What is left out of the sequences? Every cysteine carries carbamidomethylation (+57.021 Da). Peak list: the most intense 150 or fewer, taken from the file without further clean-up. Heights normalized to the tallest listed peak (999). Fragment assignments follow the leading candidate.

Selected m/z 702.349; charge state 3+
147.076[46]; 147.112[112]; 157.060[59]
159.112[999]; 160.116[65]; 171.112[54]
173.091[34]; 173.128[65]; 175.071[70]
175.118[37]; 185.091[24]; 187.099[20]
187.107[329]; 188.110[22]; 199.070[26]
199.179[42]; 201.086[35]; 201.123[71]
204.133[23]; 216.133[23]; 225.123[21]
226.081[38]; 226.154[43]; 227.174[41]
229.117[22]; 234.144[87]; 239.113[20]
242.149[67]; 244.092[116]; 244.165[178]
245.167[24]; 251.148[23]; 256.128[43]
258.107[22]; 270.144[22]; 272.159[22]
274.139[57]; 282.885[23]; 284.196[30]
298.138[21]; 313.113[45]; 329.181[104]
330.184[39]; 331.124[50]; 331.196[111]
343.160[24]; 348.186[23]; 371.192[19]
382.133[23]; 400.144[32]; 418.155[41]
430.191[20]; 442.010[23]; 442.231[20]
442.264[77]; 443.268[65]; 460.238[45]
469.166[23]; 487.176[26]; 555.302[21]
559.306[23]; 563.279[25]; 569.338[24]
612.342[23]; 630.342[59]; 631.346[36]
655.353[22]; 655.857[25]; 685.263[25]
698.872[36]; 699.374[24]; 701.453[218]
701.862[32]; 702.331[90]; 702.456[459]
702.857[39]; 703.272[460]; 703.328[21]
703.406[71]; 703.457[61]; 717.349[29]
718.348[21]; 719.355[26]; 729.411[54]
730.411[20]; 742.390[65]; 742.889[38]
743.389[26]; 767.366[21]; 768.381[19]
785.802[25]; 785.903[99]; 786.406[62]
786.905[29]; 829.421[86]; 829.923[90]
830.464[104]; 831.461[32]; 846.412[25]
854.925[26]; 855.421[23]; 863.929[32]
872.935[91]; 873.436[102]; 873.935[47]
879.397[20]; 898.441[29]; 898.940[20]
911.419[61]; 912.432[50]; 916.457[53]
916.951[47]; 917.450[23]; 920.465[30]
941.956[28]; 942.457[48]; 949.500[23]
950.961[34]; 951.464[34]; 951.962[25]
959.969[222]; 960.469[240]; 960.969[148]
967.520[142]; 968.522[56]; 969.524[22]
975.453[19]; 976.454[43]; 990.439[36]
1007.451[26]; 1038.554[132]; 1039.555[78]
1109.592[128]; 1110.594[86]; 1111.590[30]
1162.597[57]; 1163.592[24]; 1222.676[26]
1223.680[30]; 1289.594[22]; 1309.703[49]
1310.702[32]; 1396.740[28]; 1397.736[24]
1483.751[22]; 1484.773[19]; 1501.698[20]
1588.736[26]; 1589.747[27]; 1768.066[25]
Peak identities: 147.112 y1 +K, 244.165 y2 +P, 331.196 y3 +S, 460.238 y4 +E, 559.306 y5 +V, 630.342 y6 +A, 729.411 y7 +V, 830.464 y8 +T, 967.520 y9 +H, 1038.554 y10 +A, 1109.592 y11 +A, 555.302 y11++, 1222.676 y12 +L, 1309.703 y13 +S, 655.353 y13++, 1396.740 y14 +S, 698.872 y14++, 742.390 y15++ +S, 785.903 y16++ +S, 829.421 y17++ +S, 872.935 y18++ +S, 916.457 y19++ +S, 959.969 y20++ +S, 187.107 b2 +SV, 274.139 b3 +S, 226.154 y2-H2O, 442.231 y4-H2O, 949.500 y9-H2O, 863.929 y18-H2O++, 950.961 y20-H2O++, 256.128 b3-H2O, 343.160 b4-H2O, 430.191 b5-H2O, 159.112 a2, 147.076 int. SS-CO, 157.060 int. SS-H2O, 171.112 int. VA, 173.128 int. SL-CO, 175.071 int. SS, 185.091 int. SP, 201.123 int. SL, 229.117 int. VE, 239.113 int. HT, 272.159 int. SLA, 160.116 a2 isotope, 188.110 b2 isotope, 245.167 y2 isotope, 631.346 y6 isotope, 655.857 y13++ isotope, 699.374 y14++ isotope, 730.411 y7 isotope, 742.889 y15++ isotope, 743.389 y15++ 2nd isotope, 786.406 y16++ isotope, 786.905 y16++ 2nd isotope, 829.923 y17++ isotope, 831.461 y8 isotope, 873.436 y18++ isotope, 873.935 y18++ 2nd isotope, 916.951 y19++ isotope, 917.450 y19++ 2nd isotope, 951.464 y20-H2O++ isotope, 951.962 y20-H2O++ 2nd isotope, 960.469 y20++ isotope, 960.969 y20++ 2nd isotope, 968.522 y9 isotope, 969.524 y9 2nd isotope, 1039.555 y10 isotope, 1110.594 y11 isotope, 1111.590 y11 2nd isotope, 1223.680 y12 isotope, 1310.702 y13 isotope, 1397.736 y14 isotope
Leading candidate: SVSSSSSSSSLAAHTVAVESPK [confident, 99%]
Mods: none; Elemental formula: C86H145N25O36; Monoisotopic mass: 2104.0284 Da; Share of listed intensity explained: 59%; Bonds covered: 20 of 21; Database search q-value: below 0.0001; Taxon: Sparus aurata; Neutral mass: 2104.025 Da; Stretches of unproven order: S1-V2

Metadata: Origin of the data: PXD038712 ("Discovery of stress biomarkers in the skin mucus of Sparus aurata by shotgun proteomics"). Derived from Sparus aurata. Recorded for this sample: material: skin mucus; treatment: hypoxia. Cleaved with trypsin. Instrument used: Q Exactive.